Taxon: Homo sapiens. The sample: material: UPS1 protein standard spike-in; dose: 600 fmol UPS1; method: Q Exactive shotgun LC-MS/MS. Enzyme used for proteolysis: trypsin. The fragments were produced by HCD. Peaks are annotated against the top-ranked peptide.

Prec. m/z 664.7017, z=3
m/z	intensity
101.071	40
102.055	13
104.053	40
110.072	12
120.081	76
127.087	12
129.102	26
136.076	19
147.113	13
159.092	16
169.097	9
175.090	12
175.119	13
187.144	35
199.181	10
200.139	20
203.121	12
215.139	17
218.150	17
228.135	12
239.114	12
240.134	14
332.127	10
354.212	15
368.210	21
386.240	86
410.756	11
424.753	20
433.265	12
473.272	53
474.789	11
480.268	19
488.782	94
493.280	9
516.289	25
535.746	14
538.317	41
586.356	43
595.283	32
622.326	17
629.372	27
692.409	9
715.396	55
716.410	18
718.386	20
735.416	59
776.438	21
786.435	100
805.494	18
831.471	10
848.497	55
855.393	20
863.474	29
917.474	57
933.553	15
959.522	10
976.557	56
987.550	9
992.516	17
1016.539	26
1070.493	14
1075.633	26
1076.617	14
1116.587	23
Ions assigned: 101.071: Q immonium | 102.055: E immonium | 104.053: M immonium | 110.072: H immonium | 129.102: y_1-H2O | 147.113: y_1 | 169.097: int. PA | 200.139: y_2-H2O | 218.150: y_2 | 228.135: y_5-H2O^2 | 240.134: int. PAA | 332.127: int. MAE | 368.210: b_6^2 | 386.240: y_4 | 424.753: b_7^2 | 473.272: y_5 | 480.268: b_8-NH3^2 | 488.782: b_8^2 | 493.280: int. IHEL | 538.317: b_9^2 | 586.356: y_6 | 622.326: b_5 | 715.396: y_7 | 718.386: b_6-NH3 | 735.416: b_6 | 786.435: y_8 | 831.471: b_7-NH3 | 848.497: b_7 | 917.474: y_9 | 959.522: b_8-NH3 | 976.557: b_8 | 1016.539: y_10 | 1075.633: b_9
Peptide candidates: {"[Carbamyl]-KAIHELIQVMAELSPAAK": "99%"}
Modifications: carbamylation on the N-terminus
Chemical formula: C88H150N24O26S
Calculated monoisotopic mass: 1991.0874 Da
Protein: Interferon gamma (IFNG, P01579)
Neutral mass: 1991.083 Da